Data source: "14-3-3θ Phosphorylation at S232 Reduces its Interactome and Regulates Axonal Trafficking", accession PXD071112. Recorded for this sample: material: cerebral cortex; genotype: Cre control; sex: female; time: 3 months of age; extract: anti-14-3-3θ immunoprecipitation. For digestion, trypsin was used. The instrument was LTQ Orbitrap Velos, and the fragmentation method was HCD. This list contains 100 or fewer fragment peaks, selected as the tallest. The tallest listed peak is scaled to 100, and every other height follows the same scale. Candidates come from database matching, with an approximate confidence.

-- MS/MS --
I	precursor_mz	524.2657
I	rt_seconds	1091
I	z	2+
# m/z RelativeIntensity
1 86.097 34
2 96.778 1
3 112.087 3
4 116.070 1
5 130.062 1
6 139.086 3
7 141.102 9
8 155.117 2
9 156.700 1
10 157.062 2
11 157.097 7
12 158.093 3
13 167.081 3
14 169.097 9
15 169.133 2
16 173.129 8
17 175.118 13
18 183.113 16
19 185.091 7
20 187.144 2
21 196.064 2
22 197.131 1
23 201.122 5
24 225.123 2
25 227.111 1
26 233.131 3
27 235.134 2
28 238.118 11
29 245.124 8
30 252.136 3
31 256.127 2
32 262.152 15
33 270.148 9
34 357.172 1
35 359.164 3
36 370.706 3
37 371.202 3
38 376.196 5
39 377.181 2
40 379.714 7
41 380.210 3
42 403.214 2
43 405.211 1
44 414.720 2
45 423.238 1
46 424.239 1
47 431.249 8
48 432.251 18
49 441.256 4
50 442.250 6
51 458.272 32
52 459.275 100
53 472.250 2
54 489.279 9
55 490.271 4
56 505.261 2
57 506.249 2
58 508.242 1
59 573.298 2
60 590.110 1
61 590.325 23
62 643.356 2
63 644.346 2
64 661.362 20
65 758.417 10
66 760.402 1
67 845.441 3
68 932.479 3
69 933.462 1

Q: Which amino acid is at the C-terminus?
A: Arginine, i.e. R.

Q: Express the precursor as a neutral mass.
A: The value is 1046.517 Da, the product of (m/z − 1.00728) and 2.

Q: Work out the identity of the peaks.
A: y1 175.118; y2 262.152; y4 432.251; y6 590.325; y7 661.362; y8 758.417; y8^2 379.714; y1-17 158.093; y2-17 245.124; y6-17 573.298; y7-18 643.356; y7-17 644.346; y8-18^2 370.706; y8-17^2 371.202; imm L/I 86.097; imm R-17 112.087

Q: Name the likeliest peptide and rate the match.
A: M(ox)AAPAASGLSR
Posterior probability: 99%
Not ruled out: nothing close

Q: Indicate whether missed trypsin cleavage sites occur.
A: The peptide contains none.

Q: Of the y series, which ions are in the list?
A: y1, y2, y4, y6, y7 and y8.

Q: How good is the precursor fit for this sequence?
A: Computed m/z 524.2662, giving -1.0 ppm error.